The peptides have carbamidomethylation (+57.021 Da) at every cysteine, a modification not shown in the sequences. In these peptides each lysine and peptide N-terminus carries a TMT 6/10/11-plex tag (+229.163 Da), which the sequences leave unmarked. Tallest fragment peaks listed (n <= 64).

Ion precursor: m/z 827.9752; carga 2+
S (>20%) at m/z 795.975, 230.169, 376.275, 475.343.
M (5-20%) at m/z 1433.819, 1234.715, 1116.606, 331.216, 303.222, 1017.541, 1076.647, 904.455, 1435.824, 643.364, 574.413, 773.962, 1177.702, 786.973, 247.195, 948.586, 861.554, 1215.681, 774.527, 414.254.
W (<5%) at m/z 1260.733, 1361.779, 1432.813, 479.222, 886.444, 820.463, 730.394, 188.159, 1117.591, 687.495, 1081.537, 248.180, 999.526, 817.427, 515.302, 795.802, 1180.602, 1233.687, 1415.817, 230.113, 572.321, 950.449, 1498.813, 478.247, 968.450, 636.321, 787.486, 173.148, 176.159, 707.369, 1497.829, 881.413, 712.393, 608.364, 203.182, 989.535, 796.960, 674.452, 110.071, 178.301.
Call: TM(+15.99)TGASSSLVVK
How sure: 99%
Could also be: n/a
Molecular formula: C65[13C]8H129N15[15N]2O23S | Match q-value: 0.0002 | Source protein: CUGBP Elav-like family member 6 (Celf6, Q7TN33) | Measured neutral mass: 1653.936 Da | Order not fixed by the main ion series: none
Marked peaks: 376.275 = y1, 475.343 = y2, 574.413 = y3, 687.495 = y4, 774.527 = y5, 861.554 = y6, 948.586 = y7, 1076.647 = y9, 1177.702 = y10, 331.216 = b1, 478.247 = b2, 636.321 = b4, 881.413 = b7, 968.450 = b8, 1081.537 = b9, 1180.602 = b10, 1260.733 = y11-CH4SO, 414.254 = b2-CH4SO, 515.302 = b3-CH4SO, 572.321 = b4-CH4SO, 730.394 = b6-CH4SO, 817.427 = b7-CH4SO, 904.455 = b8-CH4SO, 950.449 = b8-H2O, 1017.541 = b9-CH4SO, 1116.606 = b10-CH4SO, 1215.681 = b11-CH4SO, 303.222 = a1, 795.975 = parent-CH4SO++, 230.113 = int(TGA), 230.169 = intact tag

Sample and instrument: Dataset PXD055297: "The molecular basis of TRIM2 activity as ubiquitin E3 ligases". Species in the dataset: Homo sapiens and Mus musculus. Conditions of this sample: method: TMT isobaric labelling, high pH reversed-phase fractionation, nanoLC-MS/MS DDA; fraction: fraction 3. Proteolytic enzyme: trypsin. Fragmentation method: HCD.